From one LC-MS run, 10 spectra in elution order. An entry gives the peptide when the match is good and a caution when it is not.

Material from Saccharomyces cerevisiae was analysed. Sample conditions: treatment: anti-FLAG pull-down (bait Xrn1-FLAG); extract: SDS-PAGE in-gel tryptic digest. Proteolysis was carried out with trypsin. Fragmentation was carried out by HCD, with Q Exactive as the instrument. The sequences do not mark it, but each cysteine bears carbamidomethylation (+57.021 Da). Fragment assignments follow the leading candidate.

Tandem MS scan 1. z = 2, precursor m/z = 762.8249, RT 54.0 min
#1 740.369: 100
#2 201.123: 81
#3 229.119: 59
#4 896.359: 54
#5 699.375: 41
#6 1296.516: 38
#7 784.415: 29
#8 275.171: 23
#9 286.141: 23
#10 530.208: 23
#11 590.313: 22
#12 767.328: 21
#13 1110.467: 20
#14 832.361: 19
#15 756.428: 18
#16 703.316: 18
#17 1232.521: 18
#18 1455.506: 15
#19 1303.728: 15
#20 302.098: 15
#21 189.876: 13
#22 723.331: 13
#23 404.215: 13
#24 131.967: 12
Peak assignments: a2 (201.123); b2 (229.119); y8 (896.359); y12 (1296.516); y3 (275.171); b3 (286.141); b5 (530.208); y7 (767.328); y10 (1110.467); int GED (302.098); y4 (404.215)
Sequence: VEGEDVEM(+15.99)TDEGAK, confident

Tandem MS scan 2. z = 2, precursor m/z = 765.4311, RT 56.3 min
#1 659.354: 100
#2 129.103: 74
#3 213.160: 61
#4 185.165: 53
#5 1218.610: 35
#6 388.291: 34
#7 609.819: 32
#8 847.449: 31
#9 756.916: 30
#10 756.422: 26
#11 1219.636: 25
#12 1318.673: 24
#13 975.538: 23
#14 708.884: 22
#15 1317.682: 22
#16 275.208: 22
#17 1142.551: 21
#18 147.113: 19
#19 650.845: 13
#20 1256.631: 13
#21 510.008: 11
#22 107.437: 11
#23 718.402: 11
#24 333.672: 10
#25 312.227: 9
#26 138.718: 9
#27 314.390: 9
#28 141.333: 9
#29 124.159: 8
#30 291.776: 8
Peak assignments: y11++ (659.354); y1-H2O (129.103); b2 (213.160); a2 (185.165); y10 (1218.610); y3 (388.291); y10++ (609.819); y7 (847.449); prec-NH3++ (756.916); prec-H2O++ (756.422); y8 (975.538); y12++ (708.884); y11 (1317.682); y2 (275.208); b10 (1142.551); y1 (147.113); y11-NH3++ (650.845); y6 (718.402); b3 (312.227)
Sequence: IVVNEKESQDLKK, confident

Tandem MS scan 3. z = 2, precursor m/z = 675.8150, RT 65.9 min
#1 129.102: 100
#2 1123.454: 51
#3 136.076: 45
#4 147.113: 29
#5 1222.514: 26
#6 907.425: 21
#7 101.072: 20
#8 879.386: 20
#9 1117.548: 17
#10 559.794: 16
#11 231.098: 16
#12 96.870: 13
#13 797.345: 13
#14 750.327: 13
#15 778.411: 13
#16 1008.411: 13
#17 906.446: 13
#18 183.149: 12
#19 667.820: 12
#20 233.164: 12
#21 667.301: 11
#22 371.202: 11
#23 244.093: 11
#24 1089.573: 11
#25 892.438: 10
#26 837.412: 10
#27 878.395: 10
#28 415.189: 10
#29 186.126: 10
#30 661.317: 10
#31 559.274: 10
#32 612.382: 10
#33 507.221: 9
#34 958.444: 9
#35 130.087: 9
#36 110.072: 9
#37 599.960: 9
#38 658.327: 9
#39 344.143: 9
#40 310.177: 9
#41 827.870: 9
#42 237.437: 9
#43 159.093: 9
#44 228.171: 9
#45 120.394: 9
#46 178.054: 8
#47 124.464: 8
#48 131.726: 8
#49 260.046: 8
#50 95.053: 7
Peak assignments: y1-H2O (129.102); y8 (1123.454); immonium Y (136.076); y1 (147.113); y9 (1222.514); immonium Q (101.072); y6 (879.386); b6 (750.327); prec-NH3++ (667.301); b7 (878.395); y1-NH3 (130.087); int VDE (344.143); y2 (310.177); b2 (228.171)
Sequence: KVDEYDQYYK, confident

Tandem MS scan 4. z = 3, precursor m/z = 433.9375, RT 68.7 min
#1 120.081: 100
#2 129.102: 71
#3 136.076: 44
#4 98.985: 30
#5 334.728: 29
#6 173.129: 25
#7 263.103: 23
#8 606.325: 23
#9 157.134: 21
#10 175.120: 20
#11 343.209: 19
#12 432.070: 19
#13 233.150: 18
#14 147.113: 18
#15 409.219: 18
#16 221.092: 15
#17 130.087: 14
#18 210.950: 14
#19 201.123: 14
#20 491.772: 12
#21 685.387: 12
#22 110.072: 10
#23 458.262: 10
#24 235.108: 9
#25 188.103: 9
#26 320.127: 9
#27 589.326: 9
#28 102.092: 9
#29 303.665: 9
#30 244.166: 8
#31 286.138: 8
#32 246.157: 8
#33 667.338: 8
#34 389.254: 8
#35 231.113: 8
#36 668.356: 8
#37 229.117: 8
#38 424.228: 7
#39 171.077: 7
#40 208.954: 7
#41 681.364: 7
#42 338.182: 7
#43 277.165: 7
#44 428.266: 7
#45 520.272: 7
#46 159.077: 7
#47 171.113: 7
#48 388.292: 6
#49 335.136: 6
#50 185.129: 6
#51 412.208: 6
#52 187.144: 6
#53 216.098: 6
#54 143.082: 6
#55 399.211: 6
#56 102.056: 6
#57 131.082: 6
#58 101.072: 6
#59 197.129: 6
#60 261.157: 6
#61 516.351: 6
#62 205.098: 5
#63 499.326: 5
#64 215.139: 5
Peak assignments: y1-H2O (129.102); y1 (147.113); y1-NH3 (130.087); b6 (685.387); b4 (458.262); b6-NH3 (668.356); prec-NH3+++ (428.266); y3 (388.292); immonium Q (101.072); y4 (516.351); y4-NH3 (499.326)
Sequence: KLDTLNVQLKK, probable

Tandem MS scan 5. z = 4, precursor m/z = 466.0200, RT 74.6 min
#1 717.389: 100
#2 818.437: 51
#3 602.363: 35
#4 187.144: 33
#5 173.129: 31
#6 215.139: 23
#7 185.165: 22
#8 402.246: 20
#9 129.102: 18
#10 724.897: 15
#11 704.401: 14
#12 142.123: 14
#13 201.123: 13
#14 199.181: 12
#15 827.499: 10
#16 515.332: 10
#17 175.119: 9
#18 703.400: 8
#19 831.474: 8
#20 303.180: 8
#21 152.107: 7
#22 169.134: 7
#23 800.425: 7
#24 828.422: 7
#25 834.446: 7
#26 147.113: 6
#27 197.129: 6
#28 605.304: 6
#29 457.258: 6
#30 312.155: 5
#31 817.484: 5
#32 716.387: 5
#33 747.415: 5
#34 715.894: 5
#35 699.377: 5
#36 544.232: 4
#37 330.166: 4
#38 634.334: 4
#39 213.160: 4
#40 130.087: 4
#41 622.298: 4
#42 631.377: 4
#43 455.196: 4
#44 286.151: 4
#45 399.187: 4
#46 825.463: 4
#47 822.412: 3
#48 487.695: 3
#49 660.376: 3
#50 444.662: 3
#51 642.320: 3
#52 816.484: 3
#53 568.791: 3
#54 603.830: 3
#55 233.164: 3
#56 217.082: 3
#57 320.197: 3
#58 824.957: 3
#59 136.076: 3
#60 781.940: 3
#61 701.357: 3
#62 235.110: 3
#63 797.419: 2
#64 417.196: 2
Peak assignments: a2 (185.165); y1-H2O (129.102); y12++ (724.897); y7 (827.499); y1 (147.113); y12-NH3++ (716.387); y12-H2O++ (715.894); b2 (213.160); y1-NH3 (130.087); y5 (631.377); y14++ 13C (825.463); y11++ (660.376); y10++ (603.830); y14++ (824.957)
Sequence: VISLEINHQPVQEVKK, probable

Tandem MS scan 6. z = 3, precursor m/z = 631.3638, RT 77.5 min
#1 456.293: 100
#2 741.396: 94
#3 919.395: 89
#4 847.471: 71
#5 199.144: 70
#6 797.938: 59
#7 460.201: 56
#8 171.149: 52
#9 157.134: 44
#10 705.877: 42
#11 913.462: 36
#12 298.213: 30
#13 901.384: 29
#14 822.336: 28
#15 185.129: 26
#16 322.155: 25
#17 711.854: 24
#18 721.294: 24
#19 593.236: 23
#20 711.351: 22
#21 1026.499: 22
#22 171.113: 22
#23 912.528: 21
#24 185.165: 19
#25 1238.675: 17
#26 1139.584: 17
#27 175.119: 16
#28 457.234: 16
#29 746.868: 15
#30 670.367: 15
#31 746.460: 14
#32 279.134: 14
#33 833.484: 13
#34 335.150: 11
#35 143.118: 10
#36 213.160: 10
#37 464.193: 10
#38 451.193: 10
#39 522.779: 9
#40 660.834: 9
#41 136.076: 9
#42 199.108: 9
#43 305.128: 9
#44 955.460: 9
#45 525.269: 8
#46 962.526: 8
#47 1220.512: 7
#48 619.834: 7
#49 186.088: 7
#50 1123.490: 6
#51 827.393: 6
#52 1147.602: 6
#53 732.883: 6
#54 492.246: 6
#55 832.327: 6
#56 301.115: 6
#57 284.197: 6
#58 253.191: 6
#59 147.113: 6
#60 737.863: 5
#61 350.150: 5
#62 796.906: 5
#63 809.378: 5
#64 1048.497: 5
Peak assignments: y4 (456.293); y14++ (741.396); y16++ (847.471); b2 (199.144); y15++ (797.938); a2 (171.149); int IA-CO (157.134); y13++ (705.877); b3 (298.213); int IA (185.129); int VI-CO (185.165); y1 (175.119); int VI (213.160); y11++ (619.834); y14-NH3++ (732.883); int VIA (284.197)
Sequence: VVVIAATNRPNSVDPALR, probable

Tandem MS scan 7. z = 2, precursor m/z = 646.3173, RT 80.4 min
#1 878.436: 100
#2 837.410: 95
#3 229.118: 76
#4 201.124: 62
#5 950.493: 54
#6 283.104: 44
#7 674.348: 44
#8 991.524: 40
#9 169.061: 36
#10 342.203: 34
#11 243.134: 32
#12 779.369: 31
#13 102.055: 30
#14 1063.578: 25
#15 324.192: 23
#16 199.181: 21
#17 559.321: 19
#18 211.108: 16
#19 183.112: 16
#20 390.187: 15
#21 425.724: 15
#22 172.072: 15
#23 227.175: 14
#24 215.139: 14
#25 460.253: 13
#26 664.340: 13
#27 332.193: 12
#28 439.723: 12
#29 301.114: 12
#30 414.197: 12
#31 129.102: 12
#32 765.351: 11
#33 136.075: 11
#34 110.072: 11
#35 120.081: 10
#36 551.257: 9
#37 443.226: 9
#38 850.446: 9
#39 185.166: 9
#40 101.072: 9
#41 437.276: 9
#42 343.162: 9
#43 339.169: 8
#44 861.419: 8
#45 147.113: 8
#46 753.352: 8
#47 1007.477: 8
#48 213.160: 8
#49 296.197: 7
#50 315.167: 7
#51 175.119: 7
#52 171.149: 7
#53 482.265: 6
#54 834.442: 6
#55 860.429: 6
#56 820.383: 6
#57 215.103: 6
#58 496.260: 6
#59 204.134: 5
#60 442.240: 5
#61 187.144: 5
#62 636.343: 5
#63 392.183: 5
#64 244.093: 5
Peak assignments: y7 (878.436); b2 (229.118); a2 (201.124); a1 (102.055); b2-H2O (211.108); y7++ (439.723); b4 (414.197); y1-H2O (129.102); immonium Y (136.075); b3 (343.162); y1 (147.113); a3 (315.167); y7-H2O (860.429)
Sequence: EVNAPEYENVK, likely

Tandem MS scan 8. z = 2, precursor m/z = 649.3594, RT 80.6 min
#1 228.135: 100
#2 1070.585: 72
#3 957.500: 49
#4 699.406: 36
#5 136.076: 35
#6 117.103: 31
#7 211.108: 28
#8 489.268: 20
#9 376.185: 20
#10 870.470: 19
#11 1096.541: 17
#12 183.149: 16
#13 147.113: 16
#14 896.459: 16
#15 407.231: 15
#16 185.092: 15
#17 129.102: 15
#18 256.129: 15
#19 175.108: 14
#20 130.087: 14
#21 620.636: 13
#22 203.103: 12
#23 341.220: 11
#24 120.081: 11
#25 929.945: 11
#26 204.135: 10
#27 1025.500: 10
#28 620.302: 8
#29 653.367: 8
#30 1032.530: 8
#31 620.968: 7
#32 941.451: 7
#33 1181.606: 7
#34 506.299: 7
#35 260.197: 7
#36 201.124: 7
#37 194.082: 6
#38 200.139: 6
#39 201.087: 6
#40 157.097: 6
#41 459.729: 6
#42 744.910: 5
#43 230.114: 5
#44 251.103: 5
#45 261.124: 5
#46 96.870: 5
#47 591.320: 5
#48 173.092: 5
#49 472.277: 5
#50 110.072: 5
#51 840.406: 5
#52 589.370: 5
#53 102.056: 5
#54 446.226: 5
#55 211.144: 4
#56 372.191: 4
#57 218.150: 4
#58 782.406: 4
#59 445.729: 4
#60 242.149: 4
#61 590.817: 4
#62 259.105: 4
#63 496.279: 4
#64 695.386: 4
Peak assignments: b2 (228.135); y11 (1070.585); y10 (957.500); y7 (699.406); b2-NH3 (211.108); y5 (489.268); y4 (376.185); y9 (870.470); int PI-CO (183.149); y1 (147.113); y8++ (407.231); y1-H2O (129.102); y1-NH3 (130.087); b3 (341.220); y2 (204.135); int LS (201.124); a2 (200.139); y12-H2O++ 13C (591.320); int PI (211.144); int LSGN (372.191); int QL (242.149); y12-H2O++ (590.817); int SGN (259.105); int PILGD (496.279)
Sequence: VQLSGNPILGDGK, confident
Likely interfering peptide: TTAENEFVM(+15.99)LK, 2+, precursor 649.82. Ions: b2 (203.103); y2 (260.197); y4 (506.299); y5 (653.367); y7 (896.459); y8 (1025.500); y9 (1096.541)

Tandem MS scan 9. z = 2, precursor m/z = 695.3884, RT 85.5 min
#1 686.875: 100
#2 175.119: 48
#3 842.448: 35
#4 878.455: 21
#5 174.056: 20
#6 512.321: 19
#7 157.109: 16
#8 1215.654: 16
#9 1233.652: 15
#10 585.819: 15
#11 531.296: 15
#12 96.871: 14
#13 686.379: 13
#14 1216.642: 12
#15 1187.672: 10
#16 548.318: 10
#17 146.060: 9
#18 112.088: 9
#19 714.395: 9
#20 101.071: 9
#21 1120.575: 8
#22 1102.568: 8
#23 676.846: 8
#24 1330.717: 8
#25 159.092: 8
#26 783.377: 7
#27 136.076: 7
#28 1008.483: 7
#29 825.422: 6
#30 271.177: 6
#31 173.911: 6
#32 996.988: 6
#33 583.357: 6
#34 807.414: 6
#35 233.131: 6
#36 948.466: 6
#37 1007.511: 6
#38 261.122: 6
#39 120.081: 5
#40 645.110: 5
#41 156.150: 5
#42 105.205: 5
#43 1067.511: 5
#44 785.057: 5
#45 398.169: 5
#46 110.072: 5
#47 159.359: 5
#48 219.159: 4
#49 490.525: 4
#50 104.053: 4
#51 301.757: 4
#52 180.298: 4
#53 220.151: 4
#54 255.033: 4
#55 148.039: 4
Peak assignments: prec-NH3++ (686.875); y1 (175.119); b7 (842.448); y7 (878.455); b4 (512.321); y1-H2O (157.109); b10 (1215.654); y10 (1233.652); y4-NH3 (531.296); prec-H2O++ (686.379); y10-NH3 (1216.642); y4 (548.318); immonium R-NH3 (112.088); b6 (714.395); immonium Q (101.071); y9 (1120.575); b9 (1102.568); immonium Y (136.076); b7-NH3 (825.422); y2-NH3 (271.177); b5 (583.357); y6 (807.414); y8 (1007.511); int PY (261.122); immonium M (104.053)
Sequence: RLIEAMQPYLR, confident

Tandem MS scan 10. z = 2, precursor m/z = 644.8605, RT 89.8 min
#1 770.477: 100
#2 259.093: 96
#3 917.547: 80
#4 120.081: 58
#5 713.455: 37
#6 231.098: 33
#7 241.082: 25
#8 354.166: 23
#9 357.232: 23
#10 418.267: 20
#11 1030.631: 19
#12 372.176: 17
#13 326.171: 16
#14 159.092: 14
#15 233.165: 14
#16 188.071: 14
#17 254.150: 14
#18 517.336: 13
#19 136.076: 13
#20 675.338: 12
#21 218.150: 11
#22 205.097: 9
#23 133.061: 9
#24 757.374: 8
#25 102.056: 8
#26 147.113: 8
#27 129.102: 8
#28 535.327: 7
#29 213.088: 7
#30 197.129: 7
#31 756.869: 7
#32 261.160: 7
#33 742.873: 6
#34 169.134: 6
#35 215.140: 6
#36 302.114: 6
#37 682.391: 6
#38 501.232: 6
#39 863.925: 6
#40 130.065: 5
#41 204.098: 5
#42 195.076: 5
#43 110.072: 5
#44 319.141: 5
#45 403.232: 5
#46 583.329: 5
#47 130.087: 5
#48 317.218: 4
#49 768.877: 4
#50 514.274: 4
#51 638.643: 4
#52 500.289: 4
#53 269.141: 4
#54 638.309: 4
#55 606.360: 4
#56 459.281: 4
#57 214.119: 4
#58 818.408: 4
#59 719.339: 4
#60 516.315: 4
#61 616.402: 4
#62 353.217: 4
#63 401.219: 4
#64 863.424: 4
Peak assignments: y8 (770.477); b2 (259.093); y9 (917.547); immonium F (120.081); y7 (713.455); a2 (231.098); b2-H2O (241.082); b3-H2O (354.166); y7++ (357.232); y4 (418.267); y10 (1030.631); b3 (372.176); int IF-CO (233.165); int GPV (254.150); y5 (517.336); y2 (218.150); int FG (205.097); a1 (102.056); y1 (147.113); y1-H2O (129.102); int PV (197.129); int IF (261.160); int PV-CO (169.134); b4-H2O (501.232); y1-NH3 (130.087); y3 (317.218); y9++ (459.281); y6 (616.402); int GPVV (353.217); int FGPV (401.219)
Sequence: EEIFGPVVTVAK, confident